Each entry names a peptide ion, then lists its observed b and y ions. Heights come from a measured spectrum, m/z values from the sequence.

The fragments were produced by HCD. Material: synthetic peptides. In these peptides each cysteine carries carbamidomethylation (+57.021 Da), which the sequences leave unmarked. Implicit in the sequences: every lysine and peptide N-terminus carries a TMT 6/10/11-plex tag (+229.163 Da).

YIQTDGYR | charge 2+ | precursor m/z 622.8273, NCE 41
m/z:175.119 int:38 ann:y1; m/z:338.182 int:2 ann:y2; m/z:393.234 int:42 ann:b1; m/z:395.204 int:100 ann:y3; m/z:506.318 int:24 ann:b2; m/z:510.231 int:4 ann:y4; m/z:611.278 int:4 ann:y5; m/z:634.376 int:17 ann:b3;
m/z:735.424 int:5 ann:b4; m/z:739.337 int:7 ann:y6; m/z:850.451 int:26 ann:b5; m/z:852.421 int:10 ann:y7; m/z:907.472 int:11 ann:b6

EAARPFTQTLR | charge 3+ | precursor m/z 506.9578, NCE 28
m/z:175.119 int:72 ann:y1; m/z:288.203 int:4 ann:y2; m/z:329.198 int:100 ann:b4^2; m/z:359.213 int:14 ann:b1; m/z:389.251 int:5 ann:y3; m/z:430.250 int:16 ann:b2; m/z:431.743 int:17 ann:y7^2; m/z:501.782 int:12 ann:b7^2;
m/z:517.309 int:11 ann:y4; m/z:545.312 int:3 ann:y9^2; m/z:565.811 int:15 ann:b8^2; m/z:580.830 int:16 ann:y10^2; m/z:616.335 int:32 ann:b9^2; m/z:618.357 int:21 ann:y5; m/z:672.877 int:33 ann:b10^2; m/z:765.425 int:6 ann:y6;
m/z:862.478 int:33 ann:y7

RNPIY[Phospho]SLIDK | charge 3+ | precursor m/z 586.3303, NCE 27
m/z:250.661 int:13 ann:b2^2; m/z:299.187 int:1 ann:b3^2; m/z:302.697 int:4 ann:y3^2; m/z:355.729 int:19 ann:b4^2; m/z:376.276 int:44 ann:y1; m/z:386.271 int:4 ann:b1; m/z:477.244 int:67 ann:b5^2; m/z:491.303 int:66 ann:y2;
m/z:500.314 int:7 ann:b2; m/z:520.760 int:44 ann:b6^2; m/z:577.302 int:100 ann:b7^2; m/z:604.387 int:67 ann:y3; m/z:629.338 int:14 ann:y8^2; m/z:633.844 int:53 ann:b8^2; m/z:686.360 int:4 ann:y9^2; m/z:691.358 int:28 ann:b9^2;
m/z:717.471 int:7 ann:y4; m/z:804.503 int:20 ann:y5; m/z:1047.532 int:5 ann:y6; m/z:1153.597 int:2 ann:b7; m/z:1257.669 int:2 ann:y8

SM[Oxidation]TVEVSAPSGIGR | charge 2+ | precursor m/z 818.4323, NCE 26
m/z:586.331 int:50 ann:y6; m/z:744.400 int:50 ann:y8; m/z:793.396 int:100 ann:b5; m/z:843.468 int:100 ann:y9; m/z:972.511 int:50 ann:y10; m/z:1050.534 int:50 ann:b8